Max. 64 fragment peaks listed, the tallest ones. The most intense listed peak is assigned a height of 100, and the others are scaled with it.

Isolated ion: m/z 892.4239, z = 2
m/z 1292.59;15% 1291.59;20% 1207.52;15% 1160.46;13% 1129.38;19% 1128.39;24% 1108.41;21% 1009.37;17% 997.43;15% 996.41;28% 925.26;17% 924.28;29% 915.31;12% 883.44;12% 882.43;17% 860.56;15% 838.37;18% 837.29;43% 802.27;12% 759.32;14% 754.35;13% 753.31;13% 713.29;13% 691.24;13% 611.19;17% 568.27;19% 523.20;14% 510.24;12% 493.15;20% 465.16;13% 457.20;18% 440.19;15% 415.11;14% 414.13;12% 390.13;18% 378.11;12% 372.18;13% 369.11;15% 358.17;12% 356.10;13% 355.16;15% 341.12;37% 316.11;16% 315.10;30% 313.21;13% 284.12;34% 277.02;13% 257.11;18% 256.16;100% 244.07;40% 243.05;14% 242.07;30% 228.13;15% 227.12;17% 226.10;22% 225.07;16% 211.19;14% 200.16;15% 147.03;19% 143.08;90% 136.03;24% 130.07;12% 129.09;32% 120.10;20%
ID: (+57.02)-LIADGEGFSPETFTDK (more likely than not)
Observed mass: 1782.833 Da
Assignments:
| m/z | ion |
|---|---|
| 120.10 | imm. F |
| 129.09 | y1-H2O |
| 143.08 | a1 |
| 147.03 | y1 |
| 244.07 | y2-H2O |
| 256.16 | a2 |
| 284.12 | b2 |
| 355.16 | b3 |
| 493.15 | y4-NH3 |
| 510.24 | y4 |
| 611.19 | y5 |
| 713.29 | b7 |
| 837.29 | y7 |
| 838.37 | y7 iso1 |
| 924.28 | y8 |
| 925.26 | y8 iso1 |
| 1128.39 | y10 |
| 1129.38 | y10 iso1 |

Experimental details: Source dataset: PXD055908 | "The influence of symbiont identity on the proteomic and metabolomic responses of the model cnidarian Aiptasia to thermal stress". organism=Exaiptasia diaphana. Experimental condition: material: host tissue fraction (symbionts removed). Enzyme used for proteolysis: trypsin. Instrument: Orbitrap Fusion Lumos; fragmentation: HCD. MS2 resolution: low (0.5 m/z tolerance).